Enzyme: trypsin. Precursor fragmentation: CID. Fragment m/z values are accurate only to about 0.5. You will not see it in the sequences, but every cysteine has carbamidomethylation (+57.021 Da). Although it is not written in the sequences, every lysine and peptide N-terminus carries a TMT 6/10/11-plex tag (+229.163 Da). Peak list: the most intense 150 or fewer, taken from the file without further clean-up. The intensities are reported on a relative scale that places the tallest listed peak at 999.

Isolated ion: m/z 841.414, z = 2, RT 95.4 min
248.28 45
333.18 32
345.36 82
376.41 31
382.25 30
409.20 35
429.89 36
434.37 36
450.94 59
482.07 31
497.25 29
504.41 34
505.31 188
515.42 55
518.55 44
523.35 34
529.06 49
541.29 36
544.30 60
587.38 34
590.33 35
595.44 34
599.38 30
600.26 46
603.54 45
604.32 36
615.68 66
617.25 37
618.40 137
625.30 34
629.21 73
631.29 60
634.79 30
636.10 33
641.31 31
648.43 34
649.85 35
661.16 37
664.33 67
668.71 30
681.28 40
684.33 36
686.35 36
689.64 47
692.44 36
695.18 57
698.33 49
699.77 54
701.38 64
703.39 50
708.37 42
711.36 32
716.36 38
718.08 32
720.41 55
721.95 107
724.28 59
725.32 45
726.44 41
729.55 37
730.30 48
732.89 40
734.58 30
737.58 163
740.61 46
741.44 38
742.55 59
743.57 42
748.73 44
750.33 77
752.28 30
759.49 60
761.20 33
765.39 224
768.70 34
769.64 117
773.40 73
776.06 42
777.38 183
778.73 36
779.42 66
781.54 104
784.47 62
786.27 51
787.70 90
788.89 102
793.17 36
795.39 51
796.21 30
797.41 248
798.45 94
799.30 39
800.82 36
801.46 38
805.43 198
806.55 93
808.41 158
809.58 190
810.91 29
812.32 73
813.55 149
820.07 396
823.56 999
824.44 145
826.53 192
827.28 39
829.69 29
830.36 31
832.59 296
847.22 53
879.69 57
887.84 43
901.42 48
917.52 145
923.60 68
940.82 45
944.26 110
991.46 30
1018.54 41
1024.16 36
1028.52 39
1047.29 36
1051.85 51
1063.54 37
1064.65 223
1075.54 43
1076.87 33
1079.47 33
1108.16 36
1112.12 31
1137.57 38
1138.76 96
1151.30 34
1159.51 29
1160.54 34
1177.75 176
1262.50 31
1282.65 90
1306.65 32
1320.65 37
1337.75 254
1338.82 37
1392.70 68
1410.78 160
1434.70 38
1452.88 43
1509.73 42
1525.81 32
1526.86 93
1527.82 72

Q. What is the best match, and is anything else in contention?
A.
- DCLFASQSGSQPR (99%)

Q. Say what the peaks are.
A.
mz,ion
345.36,b1
505.31,b2
544.30,y5
590.33,a3
618.40,b3
737.58,a4
759.49,y7
765.39,b4
832.59,prec-H2O^2+
917.52,y9
923.60,b6
1064.65,y10
1138.76,b8
1177.75,y11
1282.65,b10
1320.65,y12-NH3
1337.75,y12
1338.82,y12 isotope
1392.70,b11-H2O
1410.78,b11